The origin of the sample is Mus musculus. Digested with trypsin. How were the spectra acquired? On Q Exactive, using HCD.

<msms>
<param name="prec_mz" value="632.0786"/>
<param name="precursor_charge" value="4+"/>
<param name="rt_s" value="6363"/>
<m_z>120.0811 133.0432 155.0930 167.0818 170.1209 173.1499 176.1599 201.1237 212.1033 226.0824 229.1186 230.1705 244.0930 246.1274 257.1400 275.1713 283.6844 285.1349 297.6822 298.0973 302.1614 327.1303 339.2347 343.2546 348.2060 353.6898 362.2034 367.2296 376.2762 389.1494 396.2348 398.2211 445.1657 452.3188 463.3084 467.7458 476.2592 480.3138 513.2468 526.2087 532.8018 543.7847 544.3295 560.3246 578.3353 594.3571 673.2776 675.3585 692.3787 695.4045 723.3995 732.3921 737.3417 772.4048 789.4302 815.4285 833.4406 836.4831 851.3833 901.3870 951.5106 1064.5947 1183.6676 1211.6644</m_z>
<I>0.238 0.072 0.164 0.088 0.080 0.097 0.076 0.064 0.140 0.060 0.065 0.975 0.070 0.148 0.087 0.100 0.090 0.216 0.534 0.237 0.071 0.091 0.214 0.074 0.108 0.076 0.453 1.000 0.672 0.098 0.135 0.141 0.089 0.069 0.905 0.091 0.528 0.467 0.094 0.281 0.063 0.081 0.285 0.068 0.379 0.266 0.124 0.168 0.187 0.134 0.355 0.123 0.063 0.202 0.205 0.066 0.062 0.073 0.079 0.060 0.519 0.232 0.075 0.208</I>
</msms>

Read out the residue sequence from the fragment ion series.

The uncharged mass of the precursor at m/z 632.0786 (4+) is 2524.285 Da.

y ladder as read from the C-terminus, with water plus a proton (19.018) as the base:
y1 376.2762: +357.2584 = K(+229.16)
y2 463.3084: +87.0322 = S
y3 578.3353: +115.0269 = D
y4 692.3787: +114.0434 = N
y5 789.4302: +97.0515 = P
Remainder from the last y ion to MH+: 1735.86 = an unresolved gap

In the b series, reading runs from the N-terminus and begins at a proton (1.007):
b1 367.2296: +366.2223 = H with the terminal +229.16
b2 480.3138: +113.0842 = L/I
b3 594.3571: +114.0433 = N
b4 723.3995: +129.0424 = E
b5 836.4831: +113.0836 = L/I
b6 951.5106: +115.0275 = D
b7 1064.5947: +113.0841 = L/I
b8 1211.6644: +147.0697 = F

Across the two ladders, b 1211.6644 to the complement of y 789.4302: 525.21 = an unresolved gap

Reading, N- to C-terminus: (tmt)-HLNELDLF[525.21]PNDSK(tmt) (unresolved stretches are given as masses). L is written for L/I.

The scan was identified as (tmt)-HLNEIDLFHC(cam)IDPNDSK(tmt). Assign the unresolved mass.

HC(cam)ID weighs 525.201, for the gap of 525.21.
Peptide mass: 2524.279 Da (calculated).

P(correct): 99%
Labelled peaks:
376.2762 → y(1)
463.3084 → y(2)
578.3353 → y(3)
692.3787 → y(4)
789.4302 → y(5)
367.2296 → b(1)
480.3138 → b(2)
594.3571 → b(3)
297.6822 → b(3)^2
723.3995 → b(4)
362.2034 → b(4)^2
836.4831 → b(5)
951.5106 → b(6)
476.2592 → b(6)^2
1064.5947 → b(7)
532.8018 → b(7)^2
1211.6644 → b(8)
560.3246 → y(3)-H2O
675.3585 → y(4)-NH3
772.4048 → y(5)-NH3
353.6898 → b(4)-NH3^2
467.7458 → b(6)-NH3^2
339.2347 → a(1)
452.3188 → a(2)
695.4045 → a(4)
1183.6676 → a(8)
201.1237 → int(ID-CO)
212.1033 → int(PN)
226.0824 → int(NE-H2O)
229.1186 → int(ID)
244.0930 → int(NE)
257.1400 → int(FH-CO)
285.1349 → int(FH)
298.0973 → int(HC(cam))
327.1303 → int(DPN)
389.1494 → int(C(cam)ID)
398.2211 → int(LFH)
445.1657 → int(FHC(cam))
513.2468 → int(DLFH)
526.2087 → int(HC(cam)ID)
120.0811 → imm(F)
133.0432 → imm(C(cam))
230.1705 → cleaved tag